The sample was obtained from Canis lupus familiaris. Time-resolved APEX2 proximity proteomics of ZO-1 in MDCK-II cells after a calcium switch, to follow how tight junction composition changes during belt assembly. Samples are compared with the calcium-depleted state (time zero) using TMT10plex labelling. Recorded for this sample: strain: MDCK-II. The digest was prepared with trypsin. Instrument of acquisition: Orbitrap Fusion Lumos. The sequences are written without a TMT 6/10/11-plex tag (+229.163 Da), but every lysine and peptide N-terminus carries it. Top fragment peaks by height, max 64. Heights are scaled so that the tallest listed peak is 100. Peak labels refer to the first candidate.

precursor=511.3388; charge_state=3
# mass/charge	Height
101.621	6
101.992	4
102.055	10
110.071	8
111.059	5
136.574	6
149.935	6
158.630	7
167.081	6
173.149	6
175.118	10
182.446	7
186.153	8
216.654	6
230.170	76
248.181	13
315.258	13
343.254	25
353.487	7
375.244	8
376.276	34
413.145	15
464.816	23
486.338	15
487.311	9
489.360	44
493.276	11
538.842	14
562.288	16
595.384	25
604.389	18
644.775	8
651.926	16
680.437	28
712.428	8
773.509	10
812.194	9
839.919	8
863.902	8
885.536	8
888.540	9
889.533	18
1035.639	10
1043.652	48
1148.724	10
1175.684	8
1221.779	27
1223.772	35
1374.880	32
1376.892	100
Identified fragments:
y1+ +K 376.276
y2+ +I 489.360
y3+ +D 604.389
y5++ +KD 538.842
y6++ +I 595.384
b1+ +I 343.254
b4++ +IKD 464.816
b5+ +D 1043.652
a1+ 315.258
intact tag 230.170
Call: IIKDDIK (low, 50%); alternatively LLKDDLK (low, 50%)